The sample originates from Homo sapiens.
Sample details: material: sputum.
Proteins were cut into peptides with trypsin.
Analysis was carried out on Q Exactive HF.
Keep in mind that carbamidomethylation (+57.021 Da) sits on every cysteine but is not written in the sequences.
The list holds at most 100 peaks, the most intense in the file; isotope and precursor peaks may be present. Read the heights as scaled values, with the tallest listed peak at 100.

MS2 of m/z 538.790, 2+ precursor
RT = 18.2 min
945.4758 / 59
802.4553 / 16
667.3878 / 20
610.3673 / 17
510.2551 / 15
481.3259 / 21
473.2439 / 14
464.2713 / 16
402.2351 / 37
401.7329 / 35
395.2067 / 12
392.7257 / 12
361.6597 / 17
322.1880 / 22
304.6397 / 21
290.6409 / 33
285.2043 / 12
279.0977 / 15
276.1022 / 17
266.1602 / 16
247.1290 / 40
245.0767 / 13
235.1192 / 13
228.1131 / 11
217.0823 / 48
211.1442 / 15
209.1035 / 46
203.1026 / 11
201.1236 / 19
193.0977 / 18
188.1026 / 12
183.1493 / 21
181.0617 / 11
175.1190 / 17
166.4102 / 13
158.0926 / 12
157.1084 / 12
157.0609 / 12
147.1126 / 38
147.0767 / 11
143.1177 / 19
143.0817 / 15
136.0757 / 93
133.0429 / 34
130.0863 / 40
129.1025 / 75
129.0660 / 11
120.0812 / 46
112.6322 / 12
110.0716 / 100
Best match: RKPVEGYDI, firm
Molecular formula: C48H77N13O15 | Calculated mass: 1075.5662 Da | Share of listed intensity explained: 22% | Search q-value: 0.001 | Source protein: Actin-related protein 2/3 complex subunit 4 (ARPC4, P59998) | Position in protein: 106-114 | Precursor neutral mass: 1075.565 Da | Peptide ends: one end was not made by the enzyme | Order not shown by the fragments: R1-K2, P3-V4
Assignments: 247.13 y2; 285.20 b2; 481.33 b4; 610.37 b5; 667.39 b6; 945.48 b8; 473.24 b8²⁺; 136.08 immonium Y